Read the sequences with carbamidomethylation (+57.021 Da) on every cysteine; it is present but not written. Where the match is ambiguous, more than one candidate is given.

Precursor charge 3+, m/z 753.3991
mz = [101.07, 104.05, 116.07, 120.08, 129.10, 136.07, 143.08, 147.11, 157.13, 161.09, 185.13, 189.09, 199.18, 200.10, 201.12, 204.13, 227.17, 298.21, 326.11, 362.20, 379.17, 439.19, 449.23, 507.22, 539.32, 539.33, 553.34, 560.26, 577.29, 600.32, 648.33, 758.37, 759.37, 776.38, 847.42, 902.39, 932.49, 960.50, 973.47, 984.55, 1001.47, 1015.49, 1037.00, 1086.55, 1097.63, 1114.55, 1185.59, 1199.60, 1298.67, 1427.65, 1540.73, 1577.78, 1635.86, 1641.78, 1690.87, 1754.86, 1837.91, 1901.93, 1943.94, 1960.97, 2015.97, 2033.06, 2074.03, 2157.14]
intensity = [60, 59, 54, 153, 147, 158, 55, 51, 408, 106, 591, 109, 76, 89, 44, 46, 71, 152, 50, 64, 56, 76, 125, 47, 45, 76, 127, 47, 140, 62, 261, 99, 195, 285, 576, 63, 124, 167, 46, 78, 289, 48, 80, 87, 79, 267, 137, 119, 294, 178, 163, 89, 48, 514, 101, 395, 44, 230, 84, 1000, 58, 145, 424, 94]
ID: AILPCIK[Crotonyl]GYDVIAQAQSGTGK
Match probability: 55%
Next best: AIIPCIK[Crotonyl]GYDVIAQAQSGTGK (25%)
I/L variants: identical fragment masses.
Precursor neutral mass: 2257.175 Da
Peak identities for the first candidate:
imm. Q 101.07
y1-H2O+ 129.10
imm. Y 136.07
y1+ 147.11
a2+ 157.13
b2+ 185.13
internal-IL-CO 199.18
internal-AQ 200.10
y2+ 204.13
internal-IL 227.17
b3+ 298.21
y4+ 362.20
y5+ 449.23
y6-NH3+ 560.26
y6+ 577.29
y7+ 648.33
y8-H2O+ 758.37
y8+ 776.38
y9+ 847.42
y10+ 960.50
b10+ 1199.60
b11+ 1298.67
y18-NH3+ 1943.94
y18+ 1960.97

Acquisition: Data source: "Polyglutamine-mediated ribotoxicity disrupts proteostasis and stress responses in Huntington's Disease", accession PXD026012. Organisms in this study: Homo sapiens and Mus musculus. Polysome or detergent-resistant aggregate proteins precipitated with methanol-chloroform, reduced, alkylated and trypsin digested in urea. Peptides were separated by nanoLC on a C18 EASY-Spray column and analysed by data-dependent MS/MS on a Q Exactive Plus or Orbitrap Elite. Recorded for this sample: method: HCD, Orbitrap MS/MS peak list (MaxQuant). Protease for the digest: trypsin. These are deconvoluted peaks, so an ion of higher charge, the precursor included, can appear at its 1+ m/z.